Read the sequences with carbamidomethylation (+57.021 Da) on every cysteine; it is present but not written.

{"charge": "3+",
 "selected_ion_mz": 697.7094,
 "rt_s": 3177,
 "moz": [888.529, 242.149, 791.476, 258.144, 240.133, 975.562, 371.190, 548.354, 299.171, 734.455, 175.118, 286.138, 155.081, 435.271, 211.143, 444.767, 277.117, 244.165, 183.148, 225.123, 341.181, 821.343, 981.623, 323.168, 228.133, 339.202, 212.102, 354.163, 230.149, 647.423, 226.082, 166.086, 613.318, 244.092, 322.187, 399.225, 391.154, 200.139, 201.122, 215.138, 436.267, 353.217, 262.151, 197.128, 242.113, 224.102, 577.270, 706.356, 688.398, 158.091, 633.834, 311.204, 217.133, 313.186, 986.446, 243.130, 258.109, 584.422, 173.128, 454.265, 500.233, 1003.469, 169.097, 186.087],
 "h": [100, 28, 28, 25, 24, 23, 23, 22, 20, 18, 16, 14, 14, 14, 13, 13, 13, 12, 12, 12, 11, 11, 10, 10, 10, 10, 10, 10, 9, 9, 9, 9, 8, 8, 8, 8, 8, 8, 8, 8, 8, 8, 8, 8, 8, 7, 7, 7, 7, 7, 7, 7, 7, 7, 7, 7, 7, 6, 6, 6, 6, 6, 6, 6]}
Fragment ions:
175.118	y1 +R
322.187	y2 +F
435.271	y3 +I
548.354	y4 +I
647.423	y5 +V
734.455	y6 +S
791.476	y7 +G
888.529	y8 +P
444.767	y8^2+
975.562	y9 +S
242.149	b2 +IQ
371.190	b3 +E
613.318	b5 +IE
1003.469	b8 +FEN
158.091	y1-17
225.123	b2-17
354.163	b3-17
986.446	b8-17
155.081	int PG
173.128	int LS-28
200.139	int NL-28
201.122	int LS
224.102	int SPG-18
226.082	int EN-18
228.133	int NL
242.113	int SPG
244.092	int EN
258.109	int QE
277.117	int EF
341.181	int PGSV
454.265	int PGSVI
500.233	int QEIE
Peptide: IQEIEFENLSPGSVIIFR
Certainty: almost certain
Modified residues: none; Elemental formula: C96H151N23O29; Theoretical neutral mass: 2090.1048 Da; Precursor error: +0.7 ppm; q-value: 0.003; Precursor neutral mass: 2090.106 Da; Cleavage: one end was not made by the enzyme; Residues whose order the peaks leave open: I1-Q2, I4-E5, F6-N8

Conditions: For digestion, trypsin was used. The spectra were recorded with HCD fragmentation.